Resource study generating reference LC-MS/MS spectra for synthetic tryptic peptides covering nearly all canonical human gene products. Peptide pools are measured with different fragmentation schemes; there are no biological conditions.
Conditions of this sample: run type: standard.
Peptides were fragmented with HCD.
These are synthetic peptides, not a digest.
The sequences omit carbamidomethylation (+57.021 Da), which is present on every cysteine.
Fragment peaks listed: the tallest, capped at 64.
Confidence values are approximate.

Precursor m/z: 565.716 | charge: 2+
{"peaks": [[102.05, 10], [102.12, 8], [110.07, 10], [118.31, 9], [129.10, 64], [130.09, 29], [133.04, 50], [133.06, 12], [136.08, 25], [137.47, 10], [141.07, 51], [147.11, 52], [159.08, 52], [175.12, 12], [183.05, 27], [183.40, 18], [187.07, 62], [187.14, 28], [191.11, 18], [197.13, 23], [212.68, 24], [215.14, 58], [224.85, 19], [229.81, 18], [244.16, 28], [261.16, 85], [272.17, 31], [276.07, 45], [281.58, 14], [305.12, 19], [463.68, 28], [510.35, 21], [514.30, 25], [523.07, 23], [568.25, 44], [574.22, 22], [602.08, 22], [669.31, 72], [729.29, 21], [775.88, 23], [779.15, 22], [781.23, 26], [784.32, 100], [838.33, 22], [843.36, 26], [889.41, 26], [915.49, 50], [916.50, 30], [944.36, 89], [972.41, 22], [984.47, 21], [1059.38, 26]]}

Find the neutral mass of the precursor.
The calculation (m/z − 1.00728) × 2 returns 1129.417 Da.

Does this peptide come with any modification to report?
Negative.

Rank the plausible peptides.
ADCDTCFNK
Conf.: 99%
Alternatives: none found

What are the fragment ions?
129.10 → y1-18
130.09 → y1-17
133.04 → imm C(cam)
147.11 → y1
159.08 → a2
187.07 → b2
261.16 → y2
463.68 → y7-18^2
568.25 → y4
669.31 → y5
784.32 → y6
944.36 → y7
1059.38 → y8

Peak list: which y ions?
y1, y2, y4, y5, y6, y7 and y8.

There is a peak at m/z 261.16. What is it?
Assignment for m/z 261.16: y2, i.e. the last 2 residues (NK), charge 1+.